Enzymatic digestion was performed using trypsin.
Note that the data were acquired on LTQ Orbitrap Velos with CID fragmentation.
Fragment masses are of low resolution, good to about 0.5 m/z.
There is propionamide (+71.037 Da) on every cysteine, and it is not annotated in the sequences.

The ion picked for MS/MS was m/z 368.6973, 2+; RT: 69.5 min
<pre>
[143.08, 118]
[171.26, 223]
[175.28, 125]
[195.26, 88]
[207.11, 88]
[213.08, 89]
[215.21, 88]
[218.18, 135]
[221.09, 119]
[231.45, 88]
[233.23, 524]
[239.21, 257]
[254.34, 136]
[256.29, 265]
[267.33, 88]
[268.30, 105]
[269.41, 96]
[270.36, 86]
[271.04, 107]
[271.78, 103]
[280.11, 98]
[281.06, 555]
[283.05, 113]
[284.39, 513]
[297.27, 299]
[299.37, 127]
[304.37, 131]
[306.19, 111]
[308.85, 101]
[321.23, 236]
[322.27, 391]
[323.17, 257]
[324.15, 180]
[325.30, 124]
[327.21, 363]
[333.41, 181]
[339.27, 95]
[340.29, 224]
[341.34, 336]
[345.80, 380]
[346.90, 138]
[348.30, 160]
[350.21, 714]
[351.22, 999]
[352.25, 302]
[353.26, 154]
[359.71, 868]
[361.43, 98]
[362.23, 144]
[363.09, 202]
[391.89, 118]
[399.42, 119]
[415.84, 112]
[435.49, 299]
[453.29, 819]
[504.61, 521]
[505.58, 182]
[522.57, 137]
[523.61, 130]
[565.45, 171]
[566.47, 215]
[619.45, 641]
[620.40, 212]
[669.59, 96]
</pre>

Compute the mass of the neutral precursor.
(m/z − 1.00728) × 2 = 735.380 Da.

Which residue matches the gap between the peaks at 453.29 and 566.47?
gap=113.18; residue=leucine or isoleucine (L/I); residue mass=113.08

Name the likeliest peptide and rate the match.
GIIGYDV 0.98

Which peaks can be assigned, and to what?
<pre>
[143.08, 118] ?
[171.26, 223] b2
[175.28, 125] ?
[195.26, 88] ?
[207.11, 88] ?
[213.08, 89] ?
[215.21, 88] y2-H2O
[218.18, 135] ?
[221.09, 119] ?
[231.45, 88] ?
[233.23, 524] y2
[239.21, 257] ?
[254.34, 136] ?
[256.29, 265] a3
[267.33, 88] ?
[268.30, 105] ?
[269.41, 96] ?
[270.36, 86] ?
[271.04, 107] ?
[271.78, 103] ?
[280.11, 98] ?
[281.06, 555] ?
[283.05, 113] ?
[284.39, 513] b3
[297.27, 299] ?
[299.37, 127] ?
[304.37, 131] ?
[306.19, 111] ?
[308.85, 101] ?
[321.23, 236] ?
[322.27, 391] ?
[323.17, 257] ?
[324.15, 180] ?
[325.30, 124] ?
[327.21, 363] ?
[333.41, 181] ?
[339.27, 95] ?
[340.29, 224] ?
[341.34, 336] b4
[345.80, 380] ?
[346.90, 138] ?
[348.30, 160] ?
[350.21, 714] ?
[351.22, 999] ?
[352.25, 302] ?
[353.26, 154] ?
[359.71, 868] precursor-H2O²⁺
[361.43, 98] ?
[362.23, 144] ?
[363.09, 202] ?
[391.89, 118] ?
[399.42, 119] ?
[415.84, 112] ?
[435.49, 299] ?
[453.29, 819] y4
[504.61, 521] ?
[505.58, 182] ?
[522.57, 137] ?
[523.61, 130] ?
[565.45, 171] ?
[566.47, 215] y5
[619.45, 641] b6
[620.40, 212] b6 isotope
[669.59, 96] ?
</pre>